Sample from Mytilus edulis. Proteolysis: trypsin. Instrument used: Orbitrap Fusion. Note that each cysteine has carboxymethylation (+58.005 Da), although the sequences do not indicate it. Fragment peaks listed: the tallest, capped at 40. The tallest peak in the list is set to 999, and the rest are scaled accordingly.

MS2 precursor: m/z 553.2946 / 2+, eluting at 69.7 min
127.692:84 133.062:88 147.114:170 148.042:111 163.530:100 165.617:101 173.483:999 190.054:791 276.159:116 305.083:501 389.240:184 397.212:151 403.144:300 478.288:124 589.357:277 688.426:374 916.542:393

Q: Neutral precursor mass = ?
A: 1104.575 Da, where the mass equals 2 times (m/z − 1.00728).

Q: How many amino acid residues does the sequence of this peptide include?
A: The peptide is 9 residues long.

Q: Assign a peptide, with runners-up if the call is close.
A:
- (+42.01)-M(+15.99)DLVSILEK | secure

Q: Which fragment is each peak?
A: y1 (147.114), y2 (276.159), y3 (389.240), y5 (589.357), y6 (688.426), y8 (916.542), b1 (190.054), b2 (305.083)

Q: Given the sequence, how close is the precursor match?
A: The calculated value is m/z 553.2941, and the resulting error is +0.9 ppm.

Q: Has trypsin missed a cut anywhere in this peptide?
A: Missed sites: 0.

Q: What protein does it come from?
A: KPNB1 (MEDL_46187, A0A8S3TQ48), residues 1 to 9.

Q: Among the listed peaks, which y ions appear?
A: y1, y2, y3, y5, y6 and y8.